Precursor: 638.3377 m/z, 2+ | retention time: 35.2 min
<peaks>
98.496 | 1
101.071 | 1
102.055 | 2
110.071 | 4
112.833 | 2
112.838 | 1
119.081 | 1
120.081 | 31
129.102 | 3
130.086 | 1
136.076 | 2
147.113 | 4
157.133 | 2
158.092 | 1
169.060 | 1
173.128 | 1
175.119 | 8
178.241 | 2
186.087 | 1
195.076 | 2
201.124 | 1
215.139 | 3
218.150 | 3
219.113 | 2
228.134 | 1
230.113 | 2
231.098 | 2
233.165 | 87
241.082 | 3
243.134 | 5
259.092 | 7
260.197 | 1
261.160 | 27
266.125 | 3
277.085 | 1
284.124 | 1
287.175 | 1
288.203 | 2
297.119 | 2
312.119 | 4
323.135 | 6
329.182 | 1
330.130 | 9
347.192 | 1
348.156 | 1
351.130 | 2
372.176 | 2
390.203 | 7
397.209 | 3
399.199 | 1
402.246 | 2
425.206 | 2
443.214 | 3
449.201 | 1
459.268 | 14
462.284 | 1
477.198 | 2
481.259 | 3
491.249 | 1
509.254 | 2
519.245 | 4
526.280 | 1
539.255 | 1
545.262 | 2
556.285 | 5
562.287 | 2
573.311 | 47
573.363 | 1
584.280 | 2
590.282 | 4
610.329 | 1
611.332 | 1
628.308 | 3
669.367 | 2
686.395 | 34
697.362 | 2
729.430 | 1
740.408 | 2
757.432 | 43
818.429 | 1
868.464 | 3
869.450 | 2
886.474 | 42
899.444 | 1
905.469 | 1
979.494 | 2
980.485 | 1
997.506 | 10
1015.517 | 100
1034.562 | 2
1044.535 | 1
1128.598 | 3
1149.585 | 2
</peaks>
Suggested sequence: FIEEAINQGVR - firm, 98%
PTMs: none; Calculated mass: 1274.6619 Da; Precursor mass error: -0.8 ppm; Share of listed intensity explained: 84%; Bonds covered: 8 of 10; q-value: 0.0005; Order not fixed by the main ion series: Q8-V10
Labelled peaks: 175.119 [y1] | 459.268 [y4] | 573.311 [y5] | 686.395 [y6] | 757.432 [y7] | 886.474 [y8] | 1015.517 [y9] | 1128.598 [y10] | 261.160 [b2] | 390.203 [b3] | 519.245 [b4] | 590.282 [b5] | 158.092 [y1-17] | 556.285 [y5-17] | 669.367 [y6-17] | 740.408 [y7-17] | 868.464 [y8-18] | 869.450 [y8-17] | 997.506 [y9-18] | 233.165 [a2] | 491.249 [a4] | 562.287 [a5] | 186.087 [internal QG] | 215.139 [internal IE-28] | 228.134 [internal IN] | 231.098 [internal EE-28] | 241.082 [internal EE-18] | 243.134 [internal IE] | 259.092 [internal EE] | 312.119 [internal EEA-18] | 330.130 [internal EEA] | 372.176 [internal IEE] | 399.199 [internal NQGV] | 443.214 [internal IEEA] | 101.071 [imm(Q)] | 102.055 [imm(E)] | 120.081 [imm(F)]

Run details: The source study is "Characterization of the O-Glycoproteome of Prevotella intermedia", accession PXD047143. This one is from Prevotella intermedia ATCC 25611 = DSM 20706. Peptides were generated by digestion with trypsin. MS/MS on Orbitrap Fusion Lumos, fragmentation by HCD.